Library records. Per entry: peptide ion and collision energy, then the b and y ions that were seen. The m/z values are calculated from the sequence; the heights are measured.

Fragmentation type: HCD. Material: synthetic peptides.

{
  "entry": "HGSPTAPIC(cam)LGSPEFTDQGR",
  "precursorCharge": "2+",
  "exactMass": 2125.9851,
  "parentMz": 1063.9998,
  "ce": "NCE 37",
  "Mz": [175.1190, 195.0876, 282.1197, 360.1990, 475.2259, 480.2201, 551.2573, 723.3420, 921.4247, 949.4374, 1036.4694, 1093.4908, 1206.5750, 1366.6056, 1576.7424, 1845.8800],
  "intensity": [20, 82, 58, 100, 7, 8, 23, 12, 7, 33, 14, 37, 12, 29, 59, 22],
  "annotation": ["y1", "b2", "b3", "y3", "y4", "b5", "b6", "y6", "b9", "y8", "y9", "y10", "y11", "y12", "y14", "y17"]
}

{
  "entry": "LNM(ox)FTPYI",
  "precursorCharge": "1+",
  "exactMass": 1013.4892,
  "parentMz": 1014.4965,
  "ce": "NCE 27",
  "Mz": [228.1343, 295.1652, 375.1697, 392.2180, 493.2657, 522.2381, 623.2858, 883.4019],
  "intensity": [19, 12, 67, 100, 43, 27, 86, 10],
  "annotation": ["b2", "y2", "b3", "y3", "y4", "b4", "b5", "b7"]
}

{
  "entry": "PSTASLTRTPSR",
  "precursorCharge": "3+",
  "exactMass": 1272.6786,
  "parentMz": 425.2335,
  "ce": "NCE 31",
  "Mz": [175.1190, 185.0921, 359.2037, 415.7458, 459.2618, 460.2514, 494.7803, 545.3042, 550.2908, 588.8202],
  "intensity": [8, 6, 3, 1, 9, 3, 15, 42, 2, 100],
  "annotation": ["y1", "b2", "y3", "y7^2+", "y8^2+", "y4", "y9^2+", "y10^2+", "b11^2+", "y11^2+"]
}

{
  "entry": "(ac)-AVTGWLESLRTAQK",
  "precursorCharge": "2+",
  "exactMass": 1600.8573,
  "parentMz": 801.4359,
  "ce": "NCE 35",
  "Mz": [147.1128, 213.1234, 275.1714, 314.1711, 346.2085, 371.1925, 447.2562, 523.3036, 557.2719, 603.3573, 616.3433, 644.8541, 670.3559, 695.3779, 716.4413, 744.9121, 803.4734, 932.5160, 1045.6000, 1155.6157, 1231.6793, 1288.7008, 1327.7004, 1389.7485, 1455.7590],
  "intensity": [15, 59, 5, 17, 5, 47, 7, 10, 21, 17, 14, 17, 5, 27, 10, 8, 51, 93, 100, 6, 35, 60, 8, 31, 5],
  "annotation": ["y1", "b2", "y2", "b3", "y3", "b4", "y4", "y9^2+", "b5", "y5", "y10^2+", "y11^2+", "b6", "y12^2+", "y6", "y13^2+", "y7", "y8", "y9", "b10", "y10", "y11", "b12", "y12", "b13"]
}

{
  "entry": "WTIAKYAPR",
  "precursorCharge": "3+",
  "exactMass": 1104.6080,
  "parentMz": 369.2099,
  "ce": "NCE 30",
  "Mz": [136.5895, 175.1190, 253.6397, 272.1717, 288.1343, 317.6872, 343.2088, 353.2057, 409.7478, 460.2716, 506.2722, 634.3671, 705.4042, 818.4883],
  "intensity": [1, 18, 2, 33, 4, 9, 41, 14, 4, 10, 100, 24, 54, 2],
  "annotation": ["y2^2+", "y1", "y4^2+", "y2", "b2", "y5^2+", "y3", "y6^2+", "y7^2+", "y8^2+", "y4", "y5", "y6", "y7"]
}

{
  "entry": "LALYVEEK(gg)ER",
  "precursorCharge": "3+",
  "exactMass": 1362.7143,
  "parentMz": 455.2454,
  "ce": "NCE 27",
  "Mz": [175.1190, 185.1284, 273.6534, 298.2125, 304.1616, 338.1747, 402.6960, 452.2302, 461.2758, 533.7618, 546.2994, 560.3442, 590.3038, 625.8224, 675.3420, 689.3868, 804.3846, 903.4531, 1066.5164],
  "intensity": [9, 56, 2, 15, 17, 2, 3, 21, 9, 40, 30, 4, 23, 16, 53, 1, 100, 73, 24],
  "annotation": ["y1", "b2", "y3^2+", "b3", "y2", "y4^2+", "y5^2+", "y6^2+", "b4", "y7^2+", "y3", "b5", "y8^2+", "y9^2+", "y4", "b6", "y5", "y6", "y7"]
}

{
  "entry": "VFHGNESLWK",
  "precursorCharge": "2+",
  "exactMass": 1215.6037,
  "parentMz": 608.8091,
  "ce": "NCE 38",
  "Mz": [147.1128, 247.1441, 333.1921, 384.2030, 441.2245, 446.2762, 485.7407, 533.3082, 555.2674, 559.2749, 662.3508, 684.3100, 771.3420, 776.3937, 833.4152, 884.4261, 970.4741, 1117.5425],
  "intensity": [81, 5, 100, 47, 9, 11, 100, 15, 8, 14, 5, 18, 21, 12, 83, 9, 25, 2],
  "annotation": ["y1", "b2", "y2", "b3", "b4", "y3", "y8^2+", "y4", "b5", "y9^2+", "y5", "b6", "b7", "y6", "y7", "b8", "y8", "y9"]
}

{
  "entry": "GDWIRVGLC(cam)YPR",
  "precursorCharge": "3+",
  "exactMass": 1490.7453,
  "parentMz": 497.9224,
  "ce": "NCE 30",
  "Mz": [173.0557, 175.1190, 272.1717, 298.1365, 359.1350, 435.2350, 510.7740, 567.3160, 595.2657, 628.3202, 660.3557, 708.3497, 727.3886, 765.3712, 784.4100, 864.4396, 897.4941],
  "intensity": [7, 5, 15, 2, 3, 26, 36, 100, 22, 3, 81, 3, 1, 7, 5, 5, 1],
  "annotation": ["b2", "y1", "y2", "y4^2+", "b3", "y3", "y8^2+", "y9^2+", "y4", "b5", "y10^2+", "y5", "b6", "y6", "b7", "y7", "b8"]
}

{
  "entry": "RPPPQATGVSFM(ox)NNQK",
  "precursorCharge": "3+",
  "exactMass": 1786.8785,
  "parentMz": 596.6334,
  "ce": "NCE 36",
  "Mz": [147.1128, 176.1106, 195.1108, 224.6370, 254.1611, 275.1714, 288.6663, 324.1848, 351.2139, 374.7086, 389.2143, 399.1842, 403.2194, 452.7536, 503.2572, 576.3253, 647.3624, 650.2927, 748.4100, 797.3610, 805.4315, 821.3937, 884.3931, 904.4999, 983.4615, 991.5320, 1040.4829, 1141.5306],
  "intensity": [9, 4, 8, 2, 96, 8, 23, 10, 8, 4, 13, 8, 13, 10, 29, 59, 38, 40, 19, 28, 100, 17, 74, 18, 4, 8, 11, 4],
  "annotation": ["y1", "b3^2+", "y3^2+", "b4^2+", "b2", "y2", "b5^2+", "b6^2+", "b3", "b7^2+", "y3", "y6^2+", "b8^2+", "b9^2+", "y4", "b5", "b6", "y5", "b7", "y6", "b8", "b15^2+", "y7", "b9", "y8", "b10", "y9", "y10"]
}